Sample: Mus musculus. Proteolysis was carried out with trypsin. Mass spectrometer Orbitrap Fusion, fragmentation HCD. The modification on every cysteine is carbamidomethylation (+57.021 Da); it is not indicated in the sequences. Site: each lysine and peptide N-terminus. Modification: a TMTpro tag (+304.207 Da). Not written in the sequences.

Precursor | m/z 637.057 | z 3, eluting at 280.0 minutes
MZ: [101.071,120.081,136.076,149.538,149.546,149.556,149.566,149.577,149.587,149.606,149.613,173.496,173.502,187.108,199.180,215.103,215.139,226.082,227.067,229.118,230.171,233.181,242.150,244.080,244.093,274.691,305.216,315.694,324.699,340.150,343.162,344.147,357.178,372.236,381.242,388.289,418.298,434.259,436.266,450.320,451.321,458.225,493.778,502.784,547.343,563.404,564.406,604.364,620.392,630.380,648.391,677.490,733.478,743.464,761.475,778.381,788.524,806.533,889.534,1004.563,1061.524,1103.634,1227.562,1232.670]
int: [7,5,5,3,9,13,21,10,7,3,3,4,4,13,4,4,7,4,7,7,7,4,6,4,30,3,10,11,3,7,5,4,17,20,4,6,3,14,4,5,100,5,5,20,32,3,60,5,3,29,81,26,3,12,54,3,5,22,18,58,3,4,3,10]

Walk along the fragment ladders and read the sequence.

The precursor at m/z 637.057 with charge 3+ has a neutral mass of 1908.149 Da.

Reading the y ions from the C-terminus, with water plus a proton (19.018) as the start:
y1 451.321: +432.303 = K(+304.21)
y2 564.406: +113.085 = L/I
y3 677.490: +113.084 = L/I
y4 806.533: +129.043 = E
From the final y ion to the whole peptide (MH+): 1102.62 = residues not identified by this step

The b ladder begins at 1.007 (a proton) and is read from the N-terminus:
b1 434.259: +433.252 = E with the terminal +304.21
b2 547.343: +113.084 = L/I
b3 648.391: +101.048 = T
b4 761.475: +113.084 = L/I
b5 889.534: +128.059 = Q
b6 1004.563: +115.029 = D
b7 1103.634: +99.071 = V
b8 1232.670: +129.036 = E
Beyond the last b ion, up to the whole peptide (MH+, less water): 658.48 = residues not identified by this step

ELTLQDVELLK, calculated mass 1908.143 Da, is the peptide that was matched. The mass differences alone cannot distinguish L from I.

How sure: 99%
Ion assignments: 101.071 (imm(Q)); 187.108 (DV-CO internal); 215.103 (DV internal); 215.139 (LT internal); 229.118 (VE internal); 242.150 (LQ internal); 244.093 (QD internal); 305.216 (cleaved tag); 343.162 (QDV internal); 344.147 (DVE internal); 357.178 (LQD internal); 434.259 (b1); 451.321 (y1); 458.225 (TLQD internal); 547.343 (b2); 564.406 (y2); 620.392 (a3); 630.380 (b3-H2O); 648.391 (b3); 677.490 (y3); 733.478 (a4); 743.464 (b4-H2O); 761.475 (b4); 788.524 (y4-H2O); 806.533 (y4); 889.534 (b5); 1004.563 (b6); 1103.634 (b7); 1232.670 (b8)